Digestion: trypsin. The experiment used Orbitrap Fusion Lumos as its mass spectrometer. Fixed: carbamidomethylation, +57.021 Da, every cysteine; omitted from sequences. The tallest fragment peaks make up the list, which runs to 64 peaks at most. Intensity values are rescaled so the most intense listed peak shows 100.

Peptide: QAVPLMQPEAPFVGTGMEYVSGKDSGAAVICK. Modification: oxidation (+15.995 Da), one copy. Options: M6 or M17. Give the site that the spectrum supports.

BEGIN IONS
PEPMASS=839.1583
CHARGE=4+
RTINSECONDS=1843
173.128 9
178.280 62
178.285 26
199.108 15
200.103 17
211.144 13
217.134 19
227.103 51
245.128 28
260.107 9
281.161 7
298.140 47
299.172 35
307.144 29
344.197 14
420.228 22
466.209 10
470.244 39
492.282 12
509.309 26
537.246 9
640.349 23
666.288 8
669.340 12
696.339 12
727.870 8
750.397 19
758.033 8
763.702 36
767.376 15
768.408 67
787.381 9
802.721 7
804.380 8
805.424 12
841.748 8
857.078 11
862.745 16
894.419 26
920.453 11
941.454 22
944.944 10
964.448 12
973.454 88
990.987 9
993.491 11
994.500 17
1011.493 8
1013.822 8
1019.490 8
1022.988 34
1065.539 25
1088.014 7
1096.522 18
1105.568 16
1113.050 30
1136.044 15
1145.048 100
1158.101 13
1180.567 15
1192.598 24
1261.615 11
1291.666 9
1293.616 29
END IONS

b7 at 768.408, y19(2+) at 973.454 and y22(2+) at 1145.048 will fit M17 but will not fit M6. The modification lies on M17, hence QAVPLMQPEAPFVGTGM[Oxidation]EYVSGKDSGAAVICK.

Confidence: confident
Fragment ions: {"1145.048": "y22(2+)", "973.454": "y19(2+)", "768.408": "b7", "227.103": "int(PE)", "298.140": "int(PEA)", "470.244": "int(PLMQ)", "763.702": "y22(3+)", "299.172": "b3", "1022.988": "y20(2+)", "1113.050": "y22-CH4SO(2+)", "307.144": "y2", "1293.616": "y25(2+)", "245.128": "int(PF)", "509.309": "b5", "894.419": "y17(2+)", "1065.539": "b10", "1192.598": "y12", "640.349": "b6", "941.454": "y19-CH4SO(2+)", "420.228": "y3", "217.134": "int(PF-CO)", "750.397": "b7-H2O", "1096.522": "y21(2+)", "200.103": "b2", "994.500": "b9", "1105.568": "y11", "862.745": "y25(3+)", "199.108": "int(PE-CO)", "1180.567": "y23(2+)", "1136.044": "y22-H2O(2+)", "344.197": "int(PFV)", "211.144": "int(PL)", "696.339": "int(PLMQPE)", "964.448": "y19-H2O(2+)", "805.424": "y8", "492.282": "b5-NH3", "920.453": "y9", "1261.615": "y25-CH4SO(2+)", "944.944": "y18(2+)", "990.987": "y20-CH4SO(2+)", "787.381": "y23(3+)", "260.107": "int(MQ)", "1291.666": "y13", "727.870": "y14(2+)", "281.161": "b3-H2O", "1088.014": "y21-NH3(2+)"}